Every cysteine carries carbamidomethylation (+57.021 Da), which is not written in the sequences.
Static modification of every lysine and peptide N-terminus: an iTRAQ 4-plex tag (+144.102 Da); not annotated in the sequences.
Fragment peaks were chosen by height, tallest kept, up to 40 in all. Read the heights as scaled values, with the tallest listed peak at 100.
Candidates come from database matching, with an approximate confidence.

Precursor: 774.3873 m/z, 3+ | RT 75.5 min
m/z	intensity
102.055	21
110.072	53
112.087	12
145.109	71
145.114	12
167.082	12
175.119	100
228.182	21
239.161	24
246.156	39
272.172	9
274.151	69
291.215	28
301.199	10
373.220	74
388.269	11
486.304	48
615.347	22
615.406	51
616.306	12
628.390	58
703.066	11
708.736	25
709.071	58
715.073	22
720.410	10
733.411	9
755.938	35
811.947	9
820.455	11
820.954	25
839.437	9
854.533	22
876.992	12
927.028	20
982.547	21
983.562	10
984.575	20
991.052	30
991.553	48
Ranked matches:
* EVIEAS[+79.9663]DKEGLS[+79.9663]PAKR (99%)
Molecular formula: C85[13C]9H163N24[15N]3O36P2
Theoretical neutral mass: 2320.1442 Da
Precursor mass error: -1.8 ppm
Bonds covered: 6 of 15
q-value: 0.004
Neutral mass: 2320.140 Da
Order not shown by the fragments: A5-S12, P13-K15
Peaks accounted for: y1 = 175.119; y4 = 615.406; b1 = 274.151; b2 = 373.220; b3 = 486.304; b4 = 615.347; y7-H3PO4 = 854.533; y9-H3PO4^2 = 628.390; a1 = 246.156; imm(E) = 102.055; imm(R-NH3) = 112.087; cleaved tag = 145.109

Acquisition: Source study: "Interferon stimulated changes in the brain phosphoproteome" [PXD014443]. The sample was sourced from Mus musculus. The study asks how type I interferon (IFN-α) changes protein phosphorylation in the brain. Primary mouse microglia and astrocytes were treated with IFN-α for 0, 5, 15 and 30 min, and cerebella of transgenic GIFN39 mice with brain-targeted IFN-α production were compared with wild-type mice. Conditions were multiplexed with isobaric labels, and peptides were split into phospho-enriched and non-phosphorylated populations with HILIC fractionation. Sample conditions: material: primary astrocytes; extract: singly phosphorylated peptides; fraction: 2. The protease used was trypsin. Mass spectrometer used: Q Exactive.